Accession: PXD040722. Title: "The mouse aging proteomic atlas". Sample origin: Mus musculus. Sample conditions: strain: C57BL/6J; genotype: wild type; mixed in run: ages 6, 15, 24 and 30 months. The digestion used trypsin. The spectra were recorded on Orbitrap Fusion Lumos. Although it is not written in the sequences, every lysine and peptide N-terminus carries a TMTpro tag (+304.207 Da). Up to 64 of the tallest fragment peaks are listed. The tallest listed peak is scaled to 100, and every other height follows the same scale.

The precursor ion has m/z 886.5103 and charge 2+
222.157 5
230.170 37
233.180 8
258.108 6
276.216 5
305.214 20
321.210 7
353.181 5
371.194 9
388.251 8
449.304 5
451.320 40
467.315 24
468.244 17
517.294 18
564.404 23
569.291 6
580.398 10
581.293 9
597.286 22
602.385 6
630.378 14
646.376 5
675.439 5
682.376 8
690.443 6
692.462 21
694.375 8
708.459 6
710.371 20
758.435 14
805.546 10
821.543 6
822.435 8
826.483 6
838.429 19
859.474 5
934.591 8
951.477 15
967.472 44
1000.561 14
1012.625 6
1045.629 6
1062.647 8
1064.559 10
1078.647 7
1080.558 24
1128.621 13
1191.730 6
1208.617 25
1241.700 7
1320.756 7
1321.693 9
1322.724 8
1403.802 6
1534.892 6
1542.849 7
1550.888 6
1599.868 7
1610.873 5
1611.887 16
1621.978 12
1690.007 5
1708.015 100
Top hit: M[+31.9898]EIQEIQLK, 60%; M[+31.9898]ELQEIQLK, 30%
Peak assignments (first sequence): 305.214 = tag ion | 353.181 = internal EIQ-H2O | 371.194 = internal EIQ | 451.320 = y1 | 468.244 = b1 | 564.404 = y2 | 569.291 = a2 | 597.286 = b2 | 675.439 = y3-NH3 | 682.376 = a3 | 692.462 = y3 | 710.371 = b3 | 805.546 = y4 | 838.429 = b4 | 934.591 = y5 | 967.472 = b5 | 1045.629 = y6-NH3 | 1062.647 = y6 | 1080.558 = b6 | 1208.617 = b7 | 1321.693 = b8